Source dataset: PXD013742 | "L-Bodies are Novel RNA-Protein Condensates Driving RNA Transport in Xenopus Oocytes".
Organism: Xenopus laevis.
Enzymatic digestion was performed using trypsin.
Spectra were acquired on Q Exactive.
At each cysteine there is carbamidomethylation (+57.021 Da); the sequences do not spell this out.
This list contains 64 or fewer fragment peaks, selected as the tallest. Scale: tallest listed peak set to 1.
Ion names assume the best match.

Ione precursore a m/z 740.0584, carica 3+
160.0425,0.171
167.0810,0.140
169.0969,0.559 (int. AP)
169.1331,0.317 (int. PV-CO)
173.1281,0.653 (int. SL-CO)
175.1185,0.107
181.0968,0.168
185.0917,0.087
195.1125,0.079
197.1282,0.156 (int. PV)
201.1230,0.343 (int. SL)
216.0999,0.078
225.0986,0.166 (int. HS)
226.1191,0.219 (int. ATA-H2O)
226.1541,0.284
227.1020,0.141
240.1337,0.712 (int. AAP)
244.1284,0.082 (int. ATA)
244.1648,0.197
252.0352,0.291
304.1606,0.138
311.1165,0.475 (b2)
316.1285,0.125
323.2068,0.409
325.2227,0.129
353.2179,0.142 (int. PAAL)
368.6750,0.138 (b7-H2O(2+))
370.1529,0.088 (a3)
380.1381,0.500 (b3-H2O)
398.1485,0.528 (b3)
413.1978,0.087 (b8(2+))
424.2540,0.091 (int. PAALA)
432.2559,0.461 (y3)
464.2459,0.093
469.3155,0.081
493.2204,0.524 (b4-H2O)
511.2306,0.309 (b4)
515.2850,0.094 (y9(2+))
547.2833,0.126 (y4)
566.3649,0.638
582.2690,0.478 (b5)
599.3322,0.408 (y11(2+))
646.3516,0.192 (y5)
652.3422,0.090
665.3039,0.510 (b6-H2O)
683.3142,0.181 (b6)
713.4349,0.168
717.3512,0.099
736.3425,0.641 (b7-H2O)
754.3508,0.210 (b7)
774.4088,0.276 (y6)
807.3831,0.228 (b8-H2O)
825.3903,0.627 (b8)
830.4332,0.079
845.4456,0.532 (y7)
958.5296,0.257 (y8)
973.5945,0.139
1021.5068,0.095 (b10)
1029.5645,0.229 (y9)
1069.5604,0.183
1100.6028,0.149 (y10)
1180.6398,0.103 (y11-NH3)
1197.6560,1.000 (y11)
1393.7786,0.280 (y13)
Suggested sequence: [Acetyl]-MHSLATAAPVPAALAQVDREK - 0.99
Modified residues: acetylation on the N-terminus
Monoisotopic mass: 2217.1576 Da
Error: -1.9 ppm
Share of listed intensity explained: 76%
Bond coverage: 16 of 20
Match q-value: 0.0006
Neutral mass: 2217.153 Da